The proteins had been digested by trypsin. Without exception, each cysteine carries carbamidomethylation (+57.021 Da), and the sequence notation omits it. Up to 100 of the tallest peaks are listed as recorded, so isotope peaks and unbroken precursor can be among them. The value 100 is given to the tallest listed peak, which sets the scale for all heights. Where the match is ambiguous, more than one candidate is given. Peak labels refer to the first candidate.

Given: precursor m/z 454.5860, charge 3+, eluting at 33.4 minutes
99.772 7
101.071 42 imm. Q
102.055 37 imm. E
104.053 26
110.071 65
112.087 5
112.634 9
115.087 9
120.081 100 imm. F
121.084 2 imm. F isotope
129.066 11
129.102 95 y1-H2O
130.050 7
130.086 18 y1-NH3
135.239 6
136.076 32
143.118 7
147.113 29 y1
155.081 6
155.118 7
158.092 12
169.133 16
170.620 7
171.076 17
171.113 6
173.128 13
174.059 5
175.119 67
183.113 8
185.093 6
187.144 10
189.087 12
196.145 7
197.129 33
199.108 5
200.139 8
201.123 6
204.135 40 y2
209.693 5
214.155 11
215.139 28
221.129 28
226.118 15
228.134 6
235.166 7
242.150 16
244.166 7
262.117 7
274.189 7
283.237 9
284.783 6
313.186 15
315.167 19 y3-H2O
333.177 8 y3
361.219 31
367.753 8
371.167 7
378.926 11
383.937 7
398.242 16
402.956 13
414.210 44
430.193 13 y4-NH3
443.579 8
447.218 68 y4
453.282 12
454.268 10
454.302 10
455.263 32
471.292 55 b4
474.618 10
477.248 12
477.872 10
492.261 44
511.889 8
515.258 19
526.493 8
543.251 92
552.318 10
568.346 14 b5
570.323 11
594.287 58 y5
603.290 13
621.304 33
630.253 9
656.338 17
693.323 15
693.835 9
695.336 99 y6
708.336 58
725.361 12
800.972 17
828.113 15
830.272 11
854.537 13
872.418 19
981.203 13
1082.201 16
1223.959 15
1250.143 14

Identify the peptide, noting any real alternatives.
TKQLPVTFNEGK
Confidence in the match: confident

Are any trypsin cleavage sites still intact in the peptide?
The count is 1, after K2.